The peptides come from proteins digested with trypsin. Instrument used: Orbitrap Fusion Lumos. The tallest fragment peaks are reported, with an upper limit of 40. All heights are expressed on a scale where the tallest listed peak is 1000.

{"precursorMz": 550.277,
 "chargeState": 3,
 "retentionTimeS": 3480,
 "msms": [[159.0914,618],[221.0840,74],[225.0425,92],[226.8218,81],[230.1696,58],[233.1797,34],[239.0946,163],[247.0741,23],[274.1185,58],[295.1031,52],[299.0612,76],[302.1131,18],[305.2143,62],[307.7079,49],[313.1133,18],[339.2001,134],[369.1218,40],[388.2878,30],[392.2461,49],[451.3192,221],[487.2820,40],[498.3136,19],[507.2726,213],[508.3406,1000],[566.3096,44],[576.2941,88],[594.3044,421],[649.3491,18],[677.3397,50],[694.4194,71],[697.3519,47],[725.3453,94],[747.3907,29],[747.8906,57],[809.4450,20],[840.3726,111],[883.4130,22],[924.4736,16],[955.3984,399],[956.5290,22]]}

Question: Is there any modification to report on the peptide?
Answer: Yes, the following: a TMTpro tag on the N-terminus and a TMTpro tag on K9.

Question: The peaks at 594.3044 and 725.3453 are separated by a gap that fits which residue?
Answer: Gap of 131.0409 observed, consistent with residue mass 131.0405 for methionine (M).

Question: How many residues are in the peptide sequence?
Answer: It contains 9 residues.

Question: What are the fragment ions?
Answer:
ion	m/z
y1 +K[TMTpro]	451.3192
y2 +G	508.3406
y3 +W	694.4194
y4 +D	809.4450
y5 +D	924.4736
b1 +[TMTpro]-S	392.2461
b2 +D	507.2726
b3 +S	594.3044
b4 +M	725.3453
b5 +D	840.3726
b6 +D	955.3984
y3-NH3++	339.2001
b3-H2O	576.2941
a3	566.3096
a4	697.3519
int MD	247.0741
int DW-CO	274.1185
int DW	302.1131
W immonium	159.0914
intact tag	305.2143

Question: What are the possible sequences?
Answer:
1. [TMTpro]-SDSMDDWGK[TMTpro], probability 99%